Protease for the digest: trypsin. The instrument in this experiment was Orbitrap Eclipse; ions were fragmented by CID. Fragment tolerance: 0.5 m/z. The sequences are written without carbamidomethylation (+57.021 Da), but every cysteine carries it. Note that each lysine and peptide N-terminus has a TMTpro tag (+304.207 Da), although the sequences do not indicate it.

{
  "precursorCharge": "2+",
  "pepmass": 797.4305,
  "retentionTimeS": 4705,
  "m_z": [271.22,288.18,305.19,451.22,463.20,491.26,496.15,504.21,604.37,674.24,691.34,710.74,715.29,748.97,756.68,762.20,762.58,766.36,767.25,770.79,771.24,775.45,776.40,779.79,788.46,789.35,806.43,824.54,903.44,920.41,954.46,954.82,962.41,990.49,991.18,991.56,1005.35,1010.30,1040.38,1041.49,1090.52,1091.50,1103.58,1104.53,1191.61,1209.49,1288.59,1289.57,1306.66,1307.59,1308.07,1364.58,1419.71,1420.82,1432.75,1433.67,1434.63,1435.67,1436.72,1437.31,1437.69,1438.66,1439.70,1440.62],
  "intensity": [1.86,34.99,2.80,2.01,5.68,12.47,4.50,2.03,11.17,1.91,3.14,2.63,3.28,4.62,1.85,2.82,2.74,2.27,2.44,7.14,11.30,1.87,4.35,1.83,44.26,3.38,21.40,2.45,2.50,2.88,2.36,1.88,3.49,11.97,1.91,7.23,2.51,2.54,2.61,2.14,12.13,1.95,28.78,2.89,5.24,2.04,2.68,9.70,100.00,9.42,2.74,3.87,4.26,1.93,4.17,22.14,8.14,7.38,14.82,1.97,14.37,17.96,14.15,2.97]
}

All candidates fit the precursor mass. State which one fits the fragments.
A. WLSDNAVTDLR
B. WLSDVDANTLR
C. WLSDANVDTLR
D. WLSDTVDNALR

Choose A, WLSDNAVTDLR. How many b and y ions match? 18 for A, 13 for B, 15 for C and 12 for D.

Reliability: 0.99
Identified fragments: y2 = 288.18 | a1 = 463.20 | b1 = 491.26 | y4 = 504.21 | b2 = 604.37 | b3 = 691.34 | b4 = 806.43 | b5 = 920.41 | y9 = 990.49 | b6 = 991.56 | b7 = 1090.52 | b7 13C = 1091.50 | y10 = 1103.58 | y10 13C = 1104.53 | b8 = 1191.61 | b9-H2O = 1288.59 | b9-NH3 = 1289.57 | b9 = 1306.66 | b9 13C = 1307.59 | b10 = 1419.71 | b10 13C = 1420.82